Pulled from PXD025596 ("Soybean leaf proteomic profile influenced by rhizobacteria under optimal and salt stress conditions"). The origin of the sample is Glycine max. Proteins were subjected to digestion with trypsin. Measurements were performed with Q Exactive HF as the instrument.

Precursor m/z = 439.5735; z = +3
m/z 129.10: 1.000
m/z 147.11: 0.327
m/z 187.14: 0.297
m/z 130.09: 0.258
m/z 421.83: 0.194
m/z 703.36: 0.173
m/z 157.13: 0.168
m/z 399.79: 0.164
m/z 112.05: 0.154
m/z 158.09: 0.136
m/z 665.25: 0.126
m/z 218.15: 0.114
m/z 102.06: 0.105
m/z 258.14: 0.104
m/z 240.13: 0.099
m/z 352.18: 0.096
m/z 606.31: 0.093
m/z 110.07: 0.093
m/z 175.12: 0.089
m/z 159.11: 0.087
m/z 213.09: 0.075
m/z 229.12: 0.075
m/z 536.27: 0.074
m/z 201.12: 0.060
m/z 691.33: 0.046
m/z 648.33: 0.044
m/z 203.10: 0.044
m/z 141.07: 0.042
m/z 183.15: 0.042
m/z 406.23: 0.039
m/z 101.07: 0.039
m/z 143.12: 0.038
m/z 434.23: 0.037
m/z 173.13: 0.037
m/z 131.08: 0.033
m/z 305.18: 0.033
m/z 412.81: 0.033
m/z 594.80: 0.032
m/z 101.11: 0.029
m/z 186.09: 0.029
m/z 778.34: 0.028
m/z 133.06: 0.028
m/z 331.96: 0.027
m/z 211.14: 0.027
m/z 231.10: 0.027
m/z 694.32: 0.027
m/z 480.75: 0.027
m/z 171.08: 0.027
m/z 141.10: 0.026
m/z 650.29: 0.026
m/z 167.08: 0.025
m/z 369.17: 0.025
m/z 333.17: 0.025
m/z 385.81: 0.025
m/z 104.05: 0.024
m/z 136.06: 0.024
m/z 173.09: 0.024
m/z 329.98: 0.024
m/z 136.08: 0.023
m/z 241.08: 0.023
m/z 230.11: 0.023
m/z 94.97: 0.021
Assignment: KVEEKPAETSAK
How sure: 0.99
Elemental formula: C56H97N15O21
Theoretical neutral mass: 1315.6983 Da
Precursor mass error: +0.2 ppm
Matched intensity: 47%
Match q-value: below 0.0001
Residues the ladder does not order: V2-E3, E4-K5, A7-E8
Peak annotations: y(1)-H2O at 129.10 | y(1) at 147.11 | y(1)-NH3 at 130.09 | y(7) at 703.36 | y(2) at 218.15 | imm. E at 102.06 | y(7) 2+ at 352.18 | y(6) at 606.31 | y(10)-H2O 2+ at 536.27 | y(2)-NH3 at 201.12 | y(4) at 406.23 | y(3) at 305.18 | y(11) 2+ at 594.80 | a(1) at 101.11 | b(2)-NH3 at 211.14 | y(9) 2+ at 480.75